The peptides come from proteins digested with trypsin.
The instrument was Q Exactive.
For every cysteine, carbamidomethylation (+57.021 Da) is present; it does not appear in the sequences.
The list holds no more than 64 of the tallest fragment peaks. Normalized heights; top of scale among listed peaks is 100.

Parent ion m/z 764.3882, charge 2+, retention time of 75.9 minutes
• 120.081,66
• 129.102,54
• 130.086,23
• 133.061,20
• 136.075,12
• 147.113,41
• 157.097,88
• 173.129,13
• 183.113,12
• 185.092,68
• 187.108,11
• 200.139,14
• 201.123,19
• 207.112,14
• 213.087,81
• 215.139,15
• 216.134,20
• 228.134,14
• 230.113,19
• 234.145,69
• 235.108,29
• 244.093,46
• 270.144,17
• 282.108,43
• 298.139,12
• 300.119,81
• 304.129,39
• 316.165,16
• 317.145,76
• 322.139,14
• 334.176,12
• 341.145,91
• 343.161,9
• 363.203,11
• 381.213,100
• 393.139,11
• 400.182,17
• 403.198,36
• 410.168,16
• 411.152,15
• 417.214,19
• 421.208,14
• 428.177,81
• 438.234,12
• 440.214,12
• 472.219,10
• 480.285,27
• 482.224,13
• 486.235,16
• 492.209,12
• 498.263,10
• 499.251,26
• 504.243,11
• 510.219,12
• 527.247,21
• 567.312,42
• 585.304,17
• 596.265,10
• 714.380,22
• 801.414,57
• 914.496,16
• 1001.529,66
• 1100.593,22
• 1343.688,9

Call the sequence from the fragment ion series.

With a charge of 2+, the precursor at m/z 764.3882 amounts to 1526.762 Da as a neutral molecule.

y series (read from the C-terminus; start 19.018, water plus a proton):
y1 147.113: +128.095 = K
y2 234.145: +87.032 = S
y3 381.213: +147.068 = F
y4 480.285: +99.072 = V
y5 567.312: +87.027 = S
y6 714.380: +147.068 = F
y7 801.414: +87.034 = S
y8 914.496: +113.082 = L/I
y9 1001.529: +87.033 = S
y10 1100.593: +99.064 = V
y12 1343.688: +243.095 = possibly D + Q, or E + N, or G + W
The gap from the last y ion to the whole peptide (MH+) is 184.08, which corresponds to possibly P + S

In the b series, reading runs from the N-terminus and begins at a proton (1.007):
b2 185.092: +184.085 = possibly P + S
b3 300.119: +115.027 = D
b4 428.177: +128.058 = Q
b5 527.247: +99.070 = V

Putting the steps together: [gap 184.085]DQVSLSFSVFSK. This is not a full sequence. Any L could be I.

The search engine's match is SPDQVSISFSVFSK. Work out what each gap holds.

SP weighs 184.085, for the gap of 184.085.
Whole peptide: calculated 1526.762 Da, measured 1526.762.

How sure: 99%
Assigned peaks: 120.081 = Imm-F; 129.102 = y(1)-H2O; 130.086 = y(1)-NH3; 147.113 = y(1); 157.097 = a(2); 173.129 = int(SI-CO); 183.113 = int(SI-H2O); 185.092 = b(2); 187.108 = int(VS); 200.139 = int(QV-CO); 201.123 = int(SI); 207.112 = int(SF-CO); 213.087 = int(PD); 216.134 = y(2)-H2O; 228.134 = int(QV); 234.145 = y(2); 235.108 = int(SF); 244.093 = int(DQ); 282.108 = b(3)-H2O; 300.119 = b(3); 304.129 = int(SFS-H2O); 316.165 = int(FSV-H2O); 322.139 = int(SFS); 334.176 = int(FSV); 341.145 = int(PDQ); 343.161 = int(DQV); 363.203 = y(3)-H2O; 381.213 = y(3); 400.182 = a(4); 410.168 = b(4)-H2O; 411.152 = b(4)-NH3; 421.208 = int(SFSV); 428.177 = b(4); 440.214 = int(PDQV); 480.285 = y(4); 499.251 = a(5); 510.219 = b(5)-NH3; 527.247 = b(5); 567.312 = y(5); 596.265 = b(6)-H2O; 714.380 = y(6); 801.414 = y(7); 914.496 = y(8); 1001.529 = y(9); 1100.593 = y(10); 1343.688 = y(12)